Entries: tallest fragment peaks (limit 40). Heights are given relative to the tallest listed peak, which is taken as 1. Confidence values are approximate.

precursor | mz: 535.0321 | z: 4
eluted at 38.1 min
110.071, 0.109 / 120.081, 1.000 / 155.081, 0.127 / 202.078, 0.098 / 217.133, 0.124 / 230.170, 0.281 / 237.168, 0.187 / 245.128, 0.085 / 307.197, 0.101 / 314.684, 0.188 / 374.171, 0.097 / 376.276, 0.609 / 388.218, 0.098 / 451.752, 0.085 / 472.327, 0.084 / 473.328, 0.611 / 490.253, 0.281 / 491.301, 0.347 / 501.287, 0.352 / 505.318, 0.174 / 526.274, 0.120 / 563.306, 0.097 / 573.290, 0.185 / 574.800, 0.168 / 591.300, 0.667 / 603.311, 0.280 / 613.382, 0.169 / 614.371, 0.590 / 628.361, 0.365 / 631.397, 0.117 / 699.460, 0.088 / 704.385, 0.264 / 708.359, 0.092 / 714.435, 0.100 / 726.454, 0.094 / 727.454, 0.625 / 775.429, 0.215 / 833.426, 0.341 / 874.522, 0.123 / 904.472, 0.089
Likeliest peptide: [TMT6plex]-METIEVGPFEFHDK[TMT6plex]
P(correct): 99%
Close rivals: n/a
Mods: a TMT 6/10/11-plex tag on the N-terminus and a TMT 6/10/11-plex tag on K14 | Chemical formula: C92[13C]8H151N19[15N]2O28S | Precursor mass error: +1.2 ppm | Backbone bonds with an ion: 12 of 13 | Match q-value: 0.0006 | Order not shown by the fragments: M1-E2
Interpreted peaks: immonium H (110.071) | immonium F (120.081) | int(GP) (155.081) | int(PF-CO) (217.133) | whole tag (230.170) | int(PF) (245.128) | y3 2+ (314.684) | int(PFE) (374.171) | y1 (376.276) | y4 2+ (388.218) | b2 (490.253) | y2 (491.301) | y6 2+ (526.274) | a3 (563.306) | b3-H2O (573.290) | y7 2+ (574.800) | b3 (591.300) | y8 2+ (603.311) | y3 (628.361) | b4 (704.385) | y10-H2O 2+ (708.359) | y4 (775.429) | b5 (833.426) | y5 (904.472)

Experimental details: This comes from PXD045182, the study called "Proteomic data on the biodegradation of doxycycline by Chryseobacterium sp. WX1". Sample from Chryseobacterium sp. P567. Conditions of this sample: strain: WX1; material: cells; time: 24 h; medium: doxycycline degradation medium. Digestion enzyme: trypsin. Run on Orbitrap Exploris 480, fragmented with HCD.